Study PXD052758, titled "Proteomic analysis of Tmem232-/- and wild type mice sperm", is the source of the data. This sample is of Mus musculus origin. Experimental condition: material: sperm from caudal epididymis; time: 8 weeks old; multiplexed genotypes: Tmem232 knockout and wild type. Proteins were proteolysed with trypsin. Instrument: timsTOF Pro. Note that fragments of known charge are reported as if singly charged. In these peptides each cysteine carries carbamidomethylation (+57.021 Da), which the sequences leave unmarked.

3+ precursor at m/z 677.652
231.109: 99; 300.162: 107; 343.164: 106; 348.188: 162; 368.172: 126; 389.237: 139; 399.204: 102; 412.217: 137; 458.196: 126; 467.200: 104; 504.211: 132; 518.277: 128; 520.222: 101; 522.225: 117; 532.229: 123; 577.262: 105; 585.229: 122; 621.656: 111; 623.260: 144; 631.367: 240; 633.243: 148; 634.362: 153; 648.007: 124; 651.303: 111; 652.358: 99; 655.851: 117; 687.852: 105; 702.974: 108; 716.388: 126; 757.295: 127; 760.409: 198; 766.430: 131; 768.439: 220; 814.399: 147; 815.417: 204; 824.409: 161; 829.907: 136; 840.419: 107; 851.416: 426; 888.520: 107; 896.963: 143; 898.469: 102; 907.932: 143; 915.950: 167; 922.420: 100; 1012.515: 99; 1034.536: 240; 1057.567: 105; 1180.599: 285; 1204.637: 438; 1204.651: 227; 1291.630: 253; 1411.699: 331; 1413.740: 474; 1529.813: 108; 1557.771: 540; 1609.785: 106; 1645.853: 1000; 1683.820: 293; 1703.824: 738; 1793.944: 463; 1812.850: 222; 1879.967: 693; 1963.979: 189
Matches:
1) EAEGSFTEYEKEIEELK (99%)
PTMs: none
Chemical formula: C89H135N19O35
Bonds covered: 9 of 16
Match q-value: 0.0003
From protein: Nuclear autoantigenic sperm protein (Nasp, Q99MD9)
Position in protein: 613-629
Species: Mus musculus
Order not fixed by the main ion series: E1-A2, G4-S5, F6-E8, Y9-E10, E15-K17
Assigned peaks: y(3) at 389.237; y(4) at 518.277; y(5) at 631.367; y(6) at 760.409; y(13)-NH3 2+ at 814.399; y(14) 2+ at 851.416; y(7) at 888.520; y(15) 2+ at 915.950; y(9) at 1180.599; y(10)-H2O at 1291.630; y(12) at 1557.771; y(14)-H2O at 1683.820; y(15)-H2O at 1812.850